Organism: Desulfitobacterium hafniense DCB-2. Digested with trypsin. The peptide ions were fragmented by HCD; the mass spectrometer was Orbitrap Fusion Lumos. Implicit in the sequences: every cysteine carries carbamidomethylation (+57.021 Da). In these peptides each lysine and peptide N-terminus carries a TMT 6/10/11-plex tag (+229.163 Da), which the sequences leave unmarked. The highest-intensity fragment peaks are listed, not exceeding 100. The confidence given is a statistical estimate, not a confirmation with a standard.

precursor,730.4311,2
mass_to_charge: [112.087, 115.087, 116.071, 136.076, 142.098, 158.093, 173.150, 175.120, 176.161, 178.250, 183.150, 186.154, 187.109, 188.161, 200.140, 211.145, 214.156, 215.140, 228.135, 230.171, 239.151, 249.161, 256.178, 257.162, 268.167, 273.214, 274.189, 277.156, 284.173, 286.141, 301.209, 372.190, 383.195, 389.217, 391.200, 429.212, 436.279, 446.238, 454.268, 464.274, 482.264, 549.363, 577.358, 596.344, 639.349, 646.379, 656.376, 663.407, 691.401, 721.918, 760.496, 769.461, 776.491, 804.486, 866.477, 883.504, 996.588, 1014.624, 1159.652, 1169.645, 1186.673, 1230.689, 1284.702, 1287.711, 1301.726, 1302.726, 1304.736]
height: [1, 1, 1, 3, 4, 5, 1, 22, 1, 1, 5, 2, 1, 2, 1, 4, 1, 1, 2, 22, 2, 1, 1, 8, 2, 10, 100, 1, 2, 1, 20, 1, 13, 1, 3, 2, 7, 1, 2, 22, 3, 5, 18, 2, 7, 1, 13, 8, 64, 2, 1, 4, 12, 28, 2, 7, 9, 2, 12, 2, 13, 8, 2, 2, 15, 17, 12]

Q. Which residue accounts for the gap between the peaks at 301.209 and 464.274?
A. That is a gap of 163.065, so it matches tyrosine (Y) (residue mass 163.063).

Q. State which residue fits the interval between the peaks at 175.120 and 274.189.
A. The spacing comes out at 99.069. That corresponds to valine (V), residue mass 99.068.

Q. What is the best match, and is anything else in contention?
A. AYLNIPLGDVR
Confidence: 99%

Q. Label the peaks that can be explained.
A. 112.09 Imm-R-17, 136.08 Imm-Y, 158.09 y1-17, 175.12 y1, 183.15 int(IP-28), 200.14 int(LN-28), 211.15 int(IP), 228.14 int(LN), 230.17 tag ion, 249.16 int(YL-28), 256.18 y2-18, 257.16 y2-17, 268.17 int(PLG), 273.21 a1, 274.19 y2, 277.16 int(YL), 286.14 int(LGD), 301.21 b1, 372.19 y3-17, 383.20 int(PLGD), 389.22 y3, 391.20 int(YLN), 429.21 y4-17, 436.28 a2, 446.24 y4, 464.27 b2, 482.26 int(PLGDV), 549.36 a3, 577.36 b3, 639.35 y6-17, 656.38 y6, 663.41 a4, 691.40 b4, 721.92 prec-17^2+, 769.46 y7, 776.49 a5, 804.49 b5, 866.48 y8-17, 883.50 y8, 996.59 y9, 1014.62 b7, 1159.65 y10, 1169.65 b9-17, 1186.67 b9

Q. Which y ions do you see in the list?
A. y1, y2, y3, y4, y6, y7, y8, y9 and y10.

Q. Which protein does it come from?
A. Radical SAM domain protein (Dhaf_3350, B8G2L8), residues 256 to 266.

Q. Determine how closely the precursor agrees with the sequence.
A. Calculated m/z 730.4272 implies an error of +5.4 ppm.